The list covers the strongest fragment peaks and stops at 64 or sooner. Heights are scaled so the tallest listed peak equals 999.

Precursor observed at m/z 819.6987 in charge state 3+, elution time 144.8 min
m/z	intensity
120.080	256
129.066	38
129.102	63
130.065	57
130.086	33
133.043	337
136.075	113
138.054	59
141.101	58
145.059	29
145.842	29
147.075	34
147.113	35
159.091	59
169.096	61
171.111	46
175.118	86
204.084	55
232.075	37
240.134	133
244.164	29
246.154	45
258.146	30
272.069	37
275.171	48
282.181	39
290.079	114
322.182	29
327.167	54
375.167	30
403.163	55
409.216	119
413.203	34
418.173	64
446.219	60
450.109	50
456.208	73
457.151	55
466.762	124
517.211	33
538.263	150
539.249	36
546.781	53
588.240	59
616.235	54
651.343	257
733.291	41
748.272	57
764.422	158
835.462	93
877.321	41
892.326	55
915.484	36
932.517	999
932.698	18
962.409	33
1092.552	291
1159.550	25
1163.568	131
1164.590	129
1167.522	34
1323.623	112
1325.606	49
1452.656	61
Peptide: [Carbamyl]-TLC[Carbamidomethyl]EC[Carbamidomethyl]AGGLEC[Carbamidomethyl]AC[Carbamidomethyl]PALLEYAR
Probability: 90%
Calculated mass: 2456.0593 Da
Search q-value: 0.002
From protein: von Willebrand factor (VWF, P04275)
Residues: 253-273
Taxon: Homo sapiens
Measured neutral mass: 2456.074 Da
Residues whose order the peaks leave open: E4-G8
Peak annotations:
  932.517 y8
  133.043 C(cam) immonium
  1092.552 y9
  651.343 y5
  764.422 y6
  538.263 y4
  240.134 b2-H2O
  1163.568 y10
  466.762 y8²⁺
  409.216 y3
  290.079 int C[Carbamidomethyl]E
  136.075 Y immonium
  1323.623 y11
  835.462 y7
  175.118 y1
  418.173 b3
  169.096 int PA
  1452.656 y12
  141.101 int PA-CO
  892.326 b8
  403.163 int LC[Carbamidomethyl]E
  546.781 y9²⁺
  450.109 int C[Carbamidomethyl]EC[Carbamidomethyl]
  171.111 int GL
  246.154 y2
  282.181 int PAL
  129.066 int AG
  272.069 int C[Carbamidomethyl]E-H2O
  232.075 int C[Carbamidomethyl]A
  915.484 y8-NH3
  258.146 b2
  145.059 b1

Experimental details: Taxonomy: Homo sapiens. Recorded for this sample: material: L-PRF conditioned medium; extract: conditioned medium, 3 kDa ultrafiltration. The proteins had been digested by trypsin. The instrument in this experiment was LTQ Orbitrap Elite; ions were fragmented by HCD.